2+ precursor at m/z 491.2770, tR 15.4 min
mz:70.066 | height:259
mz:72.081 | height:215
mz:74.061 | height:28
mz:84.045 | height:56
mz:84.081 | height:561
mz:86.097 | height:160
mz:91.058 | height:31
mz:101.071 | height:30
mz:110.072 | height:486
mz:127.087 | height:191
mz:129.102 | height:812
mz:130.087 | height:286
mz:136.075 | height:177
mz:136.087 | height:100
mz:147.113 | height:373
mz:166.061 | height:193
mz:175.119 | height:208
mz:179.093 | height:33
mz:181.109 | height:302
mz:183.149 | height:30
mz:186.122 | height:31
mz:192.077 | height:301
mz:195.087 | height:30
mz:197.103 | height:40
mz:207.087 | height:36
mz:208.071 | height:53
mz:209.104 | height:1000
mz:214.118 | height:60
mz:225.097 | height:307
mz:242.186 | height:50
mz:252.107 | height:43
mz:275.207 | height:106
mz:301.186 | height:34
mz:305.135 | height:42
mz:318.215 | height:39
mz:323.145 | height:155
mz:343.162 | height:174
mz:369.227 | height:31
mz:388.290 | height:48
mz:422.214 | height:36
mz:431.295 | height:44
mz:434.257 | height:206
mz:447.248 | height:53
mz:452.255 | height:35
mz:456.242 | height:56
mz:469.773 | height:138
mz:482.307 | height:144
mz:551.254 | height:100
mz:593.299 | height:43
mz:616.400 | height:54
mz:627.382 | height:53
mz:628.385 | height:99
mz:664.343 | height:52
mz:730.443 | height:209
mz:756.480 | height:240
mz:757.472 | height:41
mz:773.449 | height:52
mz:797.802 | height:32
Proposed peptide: AHNVELK[+43.0058]K
Confidence in the match: good
Close rivals: none
Mods: carbamylation on K7
Elemental formula: C42H72N14O13
Monoisotopic mass: 980.5403 Da
Precursor mass error: -0.9 ppm
Backbone bonds with an ion: 6 of 7
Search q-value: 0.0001
Measured neutral mass: 980.539 Da
Marked peaks: imm(V) (72.081) | imm(E-H2O) (84.045) | imm(K-NH3) (84.081) | imm(L/I) (86.097) | imm(H) (110.072) | y1-H2O (129.102) | y1-NH3 (130.087) | y1 (147.113) | a2 (181.109) | b2 (209.104) | y2-NH3 (301.186) | b3-H2O (305.135) | y2 (318.215) | b3 (323.145) | internal-NVE (343.162) | b4 (422.214) | y3 (431.295) | y7-NH3^2 (447.248) | internal-NVEL (456.242) | b5 (551.254) | b6 (664.343) | y6 (773.449)

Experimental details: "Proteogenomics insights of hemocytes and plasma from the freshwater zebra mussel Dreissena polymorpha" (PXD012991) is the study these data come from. The sample derives from Dreissena polymorpha. The digesting enzyme was trypsin. The mass spectrometer was Q Exactive.